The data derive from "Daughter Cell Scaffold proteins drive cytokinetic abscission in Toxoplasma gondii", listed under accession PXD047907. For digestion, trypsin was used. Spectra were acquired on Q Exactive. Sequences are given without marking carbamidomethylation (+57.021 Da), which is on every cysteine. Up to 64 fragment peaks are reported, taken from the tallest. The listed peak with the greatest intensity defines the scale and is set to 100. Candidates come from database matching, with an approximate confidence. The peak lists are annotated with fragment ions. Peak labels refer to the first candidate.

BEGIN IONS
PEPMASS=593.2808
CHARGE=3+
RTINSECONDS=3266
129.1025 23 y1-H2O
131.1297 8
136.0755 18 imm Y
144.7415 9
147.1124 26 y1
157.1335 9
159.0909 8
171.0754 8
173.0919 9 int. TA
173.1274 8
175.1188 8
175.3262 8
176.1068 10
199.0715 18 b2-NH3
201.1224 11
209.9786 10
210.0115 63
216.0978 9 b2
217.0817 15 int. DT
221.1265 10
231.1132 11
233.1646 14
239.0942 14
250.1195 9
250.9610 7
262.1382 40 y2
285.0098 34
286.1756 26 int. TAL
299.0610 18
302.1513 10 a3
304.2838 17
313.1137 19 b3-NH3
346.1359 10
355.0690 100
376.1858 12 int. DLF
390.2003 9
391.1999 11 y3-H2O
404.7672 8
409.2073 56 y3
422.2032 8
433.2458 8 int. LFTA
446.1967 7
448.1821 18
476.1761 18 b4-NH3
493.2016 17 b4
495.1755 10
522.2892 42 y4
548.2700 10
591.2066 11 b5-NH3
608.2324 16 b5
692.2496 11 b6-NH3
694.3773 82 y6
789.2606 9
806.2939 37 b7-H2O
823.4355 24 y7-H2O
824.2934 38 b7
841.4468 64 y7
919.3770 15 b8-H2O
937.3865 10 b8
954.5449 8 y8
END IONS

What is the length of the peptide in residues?
The peptide is 15 residues long.

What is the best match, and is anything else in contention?
1) QSNYDTDLFTALFDK (confident)

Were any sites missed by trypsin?
No missed cleavages.

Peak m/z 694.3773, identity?
The ion y6 accounts for m/z 694.3773: the last 6 residues (TALFDK), charge 1+.

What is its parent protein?
Alanine--tRNA ligase (TGGT1_219540, S7WHV1), residues 517 to 531.